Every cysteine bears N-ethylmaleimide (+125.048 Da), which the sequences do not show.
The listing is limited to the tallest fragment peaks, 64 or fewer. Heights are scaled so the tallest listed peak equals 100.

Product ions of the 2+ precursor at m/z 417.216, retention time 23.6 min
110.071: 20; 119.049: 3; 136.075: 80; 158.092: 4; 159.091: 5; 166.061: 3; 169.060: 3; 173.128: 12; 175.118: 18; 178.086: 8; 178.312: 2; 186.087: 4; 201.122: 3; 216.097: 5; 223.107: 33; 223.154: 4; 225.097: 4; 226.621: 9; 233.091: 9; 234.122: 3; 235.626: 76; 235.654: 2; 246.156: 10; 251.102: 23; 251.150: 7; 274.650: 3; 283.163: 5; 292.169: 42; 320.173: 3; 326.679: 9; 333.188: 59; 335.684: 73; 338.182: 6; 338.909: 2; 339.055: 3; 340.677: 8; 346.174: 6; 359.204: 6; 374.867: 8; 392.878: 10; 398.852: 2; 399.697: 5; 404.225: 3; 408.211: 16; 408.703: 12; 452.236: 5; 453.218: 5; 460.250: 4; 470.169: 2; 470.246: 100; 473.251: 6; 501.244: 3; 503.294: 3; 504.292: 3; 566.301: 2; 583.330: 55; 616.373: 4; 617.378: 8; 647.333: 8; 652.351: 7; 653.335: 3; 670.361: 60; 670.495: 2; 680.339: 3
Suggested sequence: YSLHSAR - near certain
Elemental formula: C36H56N12O11
Explained intensity: 86%
Cleavages seen: 6 of 6
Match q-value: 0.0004
Source protein: Eukaryotic translation initiation factor 3 subunit A (TIF32, A0A511K8Y7)
Residues: 281-287
Organism: Rhodotorula toruloides
Peaks accounted for: y4 (470.246), imm. Y (136.075), y4++ (235.626), y6++ (335.684), y6 (670.361), y3 (333.188), y5 (583.330), y5++ (292.169), a2 (223.107), b2 (251.102), imm. H (110.071), y1 (175.118), precursor-H2O++ (408.211), precursor-NH3++ (408.703), int. SL-CO (173.128), y2 (246.156), b2-H2O (233.091), y4-H2O++ (226.621), y6-H2O++ (326.679), int. LH (251.150), y6-H2O (652.351), b3-H2O (346.174), int. SLH (338.182), a4 (473.251), y5-H2O++ (283.163), y4-NH3 (453.218), y4-H2O (452.236), int. LH-CO (223.154), int. HS (225.097), y1-NH3 (158.092), b4 (501.244), int. SL (201.122), int. SLH-H2O (320.173), y6-NH3 (653.335), y5-NH3 (566.301)

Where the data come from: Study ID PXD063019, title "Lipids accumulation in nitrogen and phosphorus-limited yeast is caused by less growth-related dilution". Organisms in this study: Yarrowia lipolytica and Rhodotorula toruloides. Sample details: strain: IFO0880; material: cells; method: label-free data-dependent acquisition, Orbitrap Fusion Lumos. Protease: trypsin. Fragmented by HCD.